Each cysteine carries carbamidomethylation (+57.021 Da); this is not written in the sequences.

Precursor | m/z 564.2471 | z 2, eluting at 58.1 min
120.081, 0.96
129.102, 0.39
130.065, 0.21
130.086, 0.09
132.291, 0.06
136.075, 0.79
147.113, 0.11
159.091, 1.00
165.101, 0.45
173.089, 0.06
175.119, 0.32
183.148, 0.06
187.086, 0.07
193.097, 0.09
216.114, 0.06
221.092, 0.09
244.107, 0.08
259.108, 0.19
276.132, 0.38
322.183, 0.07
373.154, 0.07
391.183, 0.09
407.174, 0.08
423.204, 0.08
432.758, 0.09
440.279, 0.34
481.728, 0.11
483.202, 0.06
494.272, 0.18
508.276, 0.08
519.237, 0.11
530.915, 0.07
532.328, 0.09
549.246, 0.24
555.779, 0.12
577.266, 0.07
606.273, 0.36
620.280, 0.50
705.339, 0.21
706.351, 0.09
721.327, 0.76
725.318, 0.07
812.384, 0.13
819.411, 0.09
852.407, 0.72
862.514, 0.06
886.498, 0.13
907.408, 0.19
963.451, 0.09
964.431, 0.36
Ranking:
  YGWTANMER - firm
Modified residues: none | Calculated monoisotopic mass: 1126.4866 Da | Mass error: -6.1 ppm | Matched intensity: 40% | Cleavages seen: 6 of 8 | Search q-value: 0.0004 | Order not shown by the fragments: N6-E8
Fragment assignments:
120.081, 0.96 n/a
129.102, 0.39 n/a
130.065, 0.21 n/a
130.086, 0.09 n/a
132.291, 0.06 n/a
136.075, 0.79 imm. Y
147.113, 0.11 n/a
159.091, 1.00 imm. W
165.101, 0.45 n/a
173.089, 0.06 n/a
175.119, 0.32 y1+
183.148, 0.06 n/a
187.086, 0.07 n/a
193.097, 0.09 a2+
216.114, 0.06 n/a
221.092, 0.09 b2+
244.107, 0.08 n/a
259.108, 0.19 n/a
276.132, 0.38 n/a
322.183, 0.07 n/a
373.154, 0.07 n/a
391.183, 0.09 n/a
407.174, 0.08 b3+
423.204, 0.08 n/a
432.758, 0.09 n/a
440.279, 0.34 n/a
481.728, 0.11 n/a
483.202, 0.06 n/a
494.272, 0.18 n/a
508.276, 0.08 n/a
519.237, 0.11 n/a
530.915, 0.07 n/a
532.328, 0.09 n/a
549.246, 0.24 y4+
555.779, 0.12 n/a
577.266, 0.07 n/a
606.273, 0.36 n/a
620.280, 0.50 y5+
705.339, 0.21 n/a
706.351, 0.09 n/a
721.327, 0.76 y6+
725.318, 0.07 n/a
812.384, 0.13 n/a
819.411, 0.09 n/a
852.407, 0.72 n/a
862.514, 0.06 n/a
886.498, 0.13 n/a
907.408, 0.19 y7+
963.451, 0.09 n/a
964.431, 0.36 y8+

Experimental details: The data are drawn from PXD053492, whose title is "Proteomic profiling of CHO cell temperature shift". Sample source (organism): Cricetulus griseus. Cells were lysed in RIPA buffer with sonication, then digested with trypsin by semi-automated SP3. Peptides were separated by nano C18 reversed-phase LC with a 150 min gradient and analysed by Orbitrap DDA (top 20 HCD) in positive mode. Experimental condition: strain: CHO-K1 (monoclonal antibody producing); material: cells; medium: SFM-II; treatment: 37 °C (no shift). Proteins were subjected to digestion with trypsin. How were the spectra acquired? On Orbitrap Eclipse, using HCD.